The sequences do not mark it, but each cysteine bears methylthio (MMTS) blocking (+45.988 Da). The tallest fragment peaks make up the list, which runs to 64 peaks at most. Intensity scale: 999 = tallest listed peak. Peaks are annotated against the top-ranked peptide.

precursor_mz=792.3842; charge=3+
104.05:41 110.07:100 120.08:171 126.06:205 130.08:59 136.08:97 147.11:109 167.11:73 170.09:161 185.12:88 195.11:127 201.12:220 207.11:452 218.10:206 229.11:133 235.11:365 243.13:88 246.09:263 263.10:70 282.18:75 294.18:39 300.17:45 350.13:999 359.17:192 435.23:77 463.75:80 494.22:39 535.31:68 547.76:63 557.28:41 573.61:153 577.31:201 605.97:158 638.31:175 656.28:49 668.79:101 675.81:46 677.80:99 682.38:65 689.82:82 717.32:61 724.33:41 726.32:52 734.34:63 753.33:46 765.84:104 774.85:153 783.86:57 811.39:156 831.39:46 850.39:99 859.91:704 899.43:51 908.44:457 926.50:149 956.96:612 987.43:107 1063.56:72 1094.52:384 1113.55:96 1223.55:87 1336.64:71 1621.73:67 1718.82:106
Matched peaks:
y1 +K: 147.11
y5: 535.31
y6 +F: 682.38
y8 +PF: 926.50
y8++: 463.75
y9 +H: 1063.56
y14++: 811.39
y15 +P: 1718.82
y15++: 859.91
y16++ +P: 908.44
y17++ +P: 956.96
b2 +SF: 235.11
b3 +D: 350.13
y16-H2O++: 899.43
a2: 207.11
internal PP: 195.11
internal FD: 263.10
imm. M: 104.05
imm. H: 110.07
imm. F: 120.08
Suggested sequence: SFDIPPPPMQSDHPFFSTISK
Match confidence: very strong, 99%
Mods: none | Elemental formula: C110H159N25O32S | Monoisotopic mass: 2374.1304 Da | Mass error: +0.2 ppm | From protein: Phosphoglycerate mutase 1 (PGAM1, Q5ZLN1) | Protein's organism: Gallus gallus | Neutral mass: 2374.131 Da | Order not shown by the fragments: S1-F2, P8-D12, P14-F15, S17-S20

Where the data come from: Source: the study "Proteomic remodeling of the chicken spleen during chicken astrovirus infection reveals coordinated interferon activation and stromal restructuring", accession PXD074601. Sample: Gallus gallus. Conditions of this sample: strain: specific-pathogen-free White Leghorn; material: spleen; time: 4 days post-infection. Proteins were digested with trypsin. Instrument | Q Exactive.